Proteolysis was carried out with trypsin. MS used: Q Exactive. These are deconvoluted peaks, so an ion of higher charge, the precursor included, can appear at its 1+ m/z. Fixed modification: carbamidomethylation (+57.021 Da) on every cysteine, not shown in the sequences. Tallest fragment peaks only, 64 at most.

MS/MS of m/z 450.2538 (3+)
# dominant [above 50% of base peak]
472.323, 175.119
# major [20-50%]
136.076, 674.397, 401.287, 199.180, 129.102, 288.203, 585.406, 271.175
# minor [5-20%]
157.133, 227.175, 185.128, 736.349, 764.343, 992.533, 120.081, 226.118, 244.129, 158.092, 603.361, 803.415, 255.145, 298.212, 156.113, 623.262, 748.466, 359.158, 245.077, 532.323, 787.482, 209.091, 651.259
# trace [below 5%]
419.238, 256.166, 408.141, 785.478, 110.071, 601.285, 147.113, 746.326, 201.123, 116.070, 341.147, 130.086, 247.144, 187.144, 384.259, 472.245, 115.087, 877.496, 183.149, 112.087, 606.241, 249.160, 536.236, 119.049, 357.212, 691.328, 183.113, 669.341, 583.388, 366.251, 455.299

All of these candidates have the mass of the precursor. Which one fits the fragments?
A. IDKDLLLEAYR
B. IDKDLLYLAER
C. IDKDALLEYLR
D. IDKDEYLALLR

It's D: IDKDEYLALLR. How many b and y ions match? 4 for A, 4 for B, 5 for C and 11 for D.

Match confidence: 99%
Explained peaks: immonium R-17 = 112.087, immonium Y = 136.076, internal LA-28 = 157.133, y1-17 = 158.092, y1 = 175.119, internal LA = 185.128, internal LL-28 = 199.180, a2 = 201.123, internal LL = 227.175, internal DK = 244.129, internal DE = 245.077, y2-17 = 271.175, y2 = 288.203, internal LAL = 298.212, b3 = 357.212, internal DKD = 359.158, y3-17 = 384.259, y3 = 401.287, internal DEY = 408.141, y4-17 = 455.299, b4 = 472.245, y4 = 472.323, internal KDEY = 536.236, y5 = 585.406, b5 = 601.285, a6 = 736.349, b6-18 = 746.326, y6 = 748.466, b6 = 764.343, y8 = 992.533